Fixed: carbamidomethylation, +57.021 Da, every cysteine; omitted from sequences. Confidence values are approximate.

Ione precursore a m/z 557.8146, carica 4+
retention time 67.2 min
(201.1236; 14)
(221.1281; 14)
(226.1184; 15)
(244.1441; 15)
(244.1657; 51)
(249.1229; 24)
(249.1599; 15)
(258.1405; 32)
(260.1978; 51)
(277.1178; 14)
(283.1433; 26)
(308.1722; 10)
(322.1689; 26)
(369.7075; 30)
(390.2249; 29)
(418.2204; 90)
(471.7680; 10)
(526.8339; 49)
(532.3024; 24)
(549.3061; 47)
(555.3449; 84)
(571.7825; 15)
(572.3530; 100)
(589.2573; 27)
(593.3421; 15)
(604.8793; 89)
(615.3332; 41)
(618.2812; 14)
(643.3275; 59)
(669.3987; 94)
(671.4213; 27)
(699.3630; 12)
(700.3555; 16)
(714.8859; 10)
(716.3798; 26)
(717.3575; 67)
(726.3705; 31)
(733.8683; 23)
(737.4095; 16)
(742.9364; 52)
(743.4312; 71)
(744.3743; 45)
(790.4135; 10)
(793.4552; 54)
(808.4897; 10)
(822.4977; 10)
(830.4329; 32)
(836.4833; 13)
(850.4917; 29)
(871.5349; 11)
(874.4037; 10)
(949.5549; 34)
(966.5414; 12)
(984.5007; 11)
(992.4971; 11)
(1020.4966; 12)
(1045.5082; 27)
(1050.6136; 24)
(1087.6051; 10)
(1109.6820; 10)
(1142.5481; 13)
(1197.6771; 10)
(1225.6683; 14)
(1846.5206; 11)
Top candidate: GRGFPQTFEVGPGRQLGAILK
P(correct): 90%
Chemical formula: C101H162N30O27
Calculated mass: 2227.2226 Da
Bonds covered: 9 of 20
Protein: Malonyl-CoA-acyl carrier protein transacylase, mitochondrial (MCAT, Q8IVS2)
Position in protein: 339-359
Species: Homo sapiens
Order not fixed by the main ion series: G1-F4, P12-I19, L20-K21
Assigned peaks:
* 260.1978 = y2
* 526.8339 = y10++
* 1109.6820 = y11
* 555.3449 = y11++
* 604.8793 = y12++
* 669.3987 = y13++
* 742.9364 = y14++
* 793.4552 = y15++
* 418.2204 = b4
* 258.1405 = b5++
* 643.3275 = b6
* 322.1689 = b6++
* 744.3743 = b7
* 1020.4966 = b9
* 726.3705 = b7-H2O
* 390.2249 = a4
* 615.3332 = a6
* 992.4971 = a9
* 221.1281 = internal TF-CO
* 226.1184 = internal PQ
* 249.1229 = internal TF
* 277.1178 = internal FE
* 743.4312 = y14++ isotope

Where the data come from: Organism of origin: Homo sapiens. Recorded for this sample: strain: U2OS; treatment: hydroxyurea; time: 2 h; extract: His10-SUMO-2 conjugate purification (denaturing). Proteins were subjected to digestion with trypsin. Peptides were fragmented with HCD.